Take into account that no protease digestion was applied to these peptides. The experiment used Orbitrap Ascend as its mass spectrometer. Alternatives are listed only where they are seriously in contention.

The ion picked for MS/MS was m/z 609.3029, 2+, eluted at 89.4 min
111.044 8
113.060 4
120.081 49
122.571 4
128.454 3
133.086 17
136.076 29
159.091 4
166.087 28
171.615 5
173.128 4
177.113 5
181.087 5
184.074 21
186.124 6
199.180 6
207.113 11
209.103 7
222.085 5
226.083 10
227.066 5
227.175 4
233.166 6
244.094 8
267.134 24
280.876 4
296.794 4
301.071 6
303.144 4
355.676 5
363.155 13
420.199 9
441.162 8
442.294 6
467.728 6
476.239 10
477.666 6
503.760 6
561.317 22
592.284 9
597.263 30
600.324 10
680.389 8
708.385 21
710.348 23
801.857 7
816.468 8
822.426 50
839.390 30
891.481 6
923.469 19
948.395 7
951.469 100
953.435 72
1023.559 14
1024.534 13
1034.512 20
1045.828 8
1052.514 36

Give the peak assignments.
ion	m/z
y1	166.09
y2	267.13
b4	561.32
b5	708.39
b6	822.43
b7	951.47
b7++	476.24
b8	1052.51
b2-NH3	303.14
b7-NH3++	467.73
b8-H2O	1034.51
a5	680.39
a7	923.47
NE-H2O internal	226.08
NE internal	244.09
immonium F	120.08
immonium Y	136.08

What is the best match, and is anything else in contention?
YRLQFNETF (99%)

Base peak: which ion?
m/z 951.469 = b7; the first 7 residues (YRLQFNE), charge 1+.

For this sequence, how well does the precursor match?
m/z (calc) = 609.3011; error = +2.9 ppm.

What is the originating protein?
Cytochrome c oxidase subunit 4 isoform 2, mitochondrial (COX4I2, Q96KJ9), residues 84 to 92.

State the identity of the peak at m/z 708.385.
Peak at m/z 708.385, assigned b5: the first 5 residues (YRLQF), charge 1+.